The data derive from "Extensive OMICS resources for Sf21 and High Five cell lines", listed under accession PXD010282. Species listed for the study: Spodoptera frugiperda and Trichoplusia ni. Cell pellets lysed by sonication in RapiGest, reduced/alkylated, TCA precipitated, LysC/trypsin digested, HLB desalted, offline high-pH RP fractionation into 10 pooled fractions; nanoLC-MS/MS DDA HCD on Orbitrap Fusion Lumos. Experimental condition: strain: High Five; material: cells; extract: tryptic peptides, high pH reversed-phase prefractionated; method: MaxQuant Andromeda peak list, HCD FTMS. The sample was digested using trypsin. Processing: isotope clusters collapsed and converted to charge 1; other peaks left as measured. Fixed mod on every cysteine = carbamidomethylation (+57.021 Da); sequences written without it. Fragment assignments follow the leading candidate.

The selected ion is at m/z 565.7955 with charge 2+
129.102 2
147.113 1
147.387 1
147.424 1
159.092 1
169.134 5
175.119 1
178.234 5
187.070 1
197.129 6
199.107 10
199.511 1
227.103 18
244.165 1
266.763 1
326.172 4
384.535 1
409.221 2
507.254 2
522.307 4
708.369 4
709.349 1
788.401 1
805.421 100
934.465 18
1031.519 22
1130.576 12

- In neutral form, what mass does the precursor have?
  Mass (neutral) 1129.576 Da, computed as (m/z − 1.00728) × 2.

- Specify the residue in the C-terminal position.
  R = arginine.

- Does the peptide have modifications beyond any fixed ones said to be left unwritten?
  The answer is no.

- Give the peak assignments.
  169.134 -> a2 | 175.119 -> y1 | 187.070 -> GE internal | 197.129 -> b2 | 199.107 -> PE-28 internal | 227.103 -> PE internal | 326.172 -> b3 | 409.221 -> y3 | 507.254 -> y9-18^2 | 522.307 -> y4 | 708.369 -> y6 | 788.401 -> y7-17 | 805.421 -> y7 | 934.465 -> y8 | 1031.519 -> y9

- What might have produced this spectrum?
    VPEPGELAYR, probability 99%

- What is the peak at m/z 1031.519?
  Assignment for m/z 1031.519: y9, i.e. the last 9 residues (PEPGELAYR), charge 1+.